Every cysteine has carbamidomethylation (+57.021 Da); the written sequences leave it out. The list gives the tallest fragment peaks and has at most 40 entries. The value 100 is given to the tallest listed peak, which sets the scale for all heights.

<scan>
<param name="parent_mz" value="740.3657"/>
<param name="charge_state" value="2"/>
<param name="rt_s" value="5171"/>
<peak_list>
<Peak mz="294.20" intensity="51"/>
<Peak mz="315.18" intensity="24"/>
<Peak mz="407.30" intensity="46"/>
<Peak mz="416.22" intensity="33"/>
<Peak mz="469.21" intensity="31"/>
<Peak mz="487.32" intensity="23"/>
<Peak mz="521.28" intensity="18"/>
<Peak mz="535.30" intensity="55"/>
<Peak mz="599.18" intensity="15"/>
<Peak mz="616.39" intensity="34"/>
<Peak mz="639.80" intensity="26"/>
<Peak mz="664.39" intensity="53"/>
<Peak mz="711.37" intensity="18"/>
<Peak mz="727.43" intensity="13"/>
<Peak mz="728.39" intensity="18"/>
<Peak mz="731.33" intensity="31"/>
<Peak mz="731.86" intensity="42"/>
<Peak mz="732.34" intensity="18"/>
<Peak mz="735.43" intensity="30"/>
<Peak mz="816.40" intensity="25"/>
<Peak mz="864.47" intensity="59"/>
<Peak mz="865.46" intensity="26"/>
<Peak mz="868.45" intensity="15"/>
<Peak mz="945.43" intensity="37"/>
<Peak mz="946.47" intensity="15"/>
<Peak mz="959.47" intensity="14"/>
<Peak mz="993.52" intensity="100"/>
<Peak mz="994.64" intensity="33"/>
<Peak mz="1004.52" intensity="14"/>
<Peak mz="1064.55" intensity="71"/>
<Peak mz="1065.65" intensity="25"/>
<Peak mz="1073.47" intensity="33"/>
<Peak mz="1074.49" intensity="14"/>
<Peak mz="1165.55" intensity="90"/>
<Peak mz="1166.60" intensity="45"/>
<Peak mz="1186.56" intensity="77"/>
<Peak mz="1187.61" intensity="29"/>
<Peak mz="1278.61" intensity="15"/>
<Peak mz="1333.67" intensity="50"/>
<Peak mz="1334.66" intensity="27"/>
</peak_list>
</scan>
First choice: SNITAEEAEQIFK, 99%
Mods: none | Elemental formula: C64H102N16O24 | Theoretical neutral mass: 1478.7253 Da | Error: -5.7 ppm | Intensity explained: 90% | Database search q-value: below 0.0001 | Protein: EF-hand domain-containing protein (AB1Y20_021838, A0AB34JKY0) | Species: Prymnesium parvum | Measured neutral mass: 1478.717 Da | Order not fixed by the main ion series: S1-N2
Peak assignments: y8 993.52 | y10 1165.55 | b11 1186.56 | y9 1064.55 | y7 864.47 | y4 535.30 | y5 664.39 | y2 294.20 | b12 1333.67 | y3 407.30 | y10 iso1 1166.60 | precursor-H2O++ 731.86 | b9 945.43 | b6 616.39 | b4 416.22 | y8 iso1 994.64 | b10 1073.47 | b5-H2O 469.21 | y6 735.43 | b11 iso1 1187.61 | b12 iso1 1334.66 | y7 iso1 865.46 | y11++ 639.80 | y9 iso1 1065.65 | b8 816.40 | b3 315.18 | b5 487.32 | b7-NH3 728.39 | b9 iso1 946.47 | y11 1278.61 | b10 iso1 1074.49 | b7-H2O 727.43

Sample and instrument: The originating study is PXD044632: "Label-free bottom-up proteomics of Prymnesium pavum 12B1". Species: Prymnesium parvum. Conditions of this sample: strain: 12B1; material: lyophilized cell pellet; extract: tryptic peptides (urea/SDS lysate). The peptides come from proteins digested with trypsin. For these measurements the instrument was Orbitrap Fusion and fragmentation was done by CID. Low-resolution MS/MS; allow 0.5 m/z on fragment masses.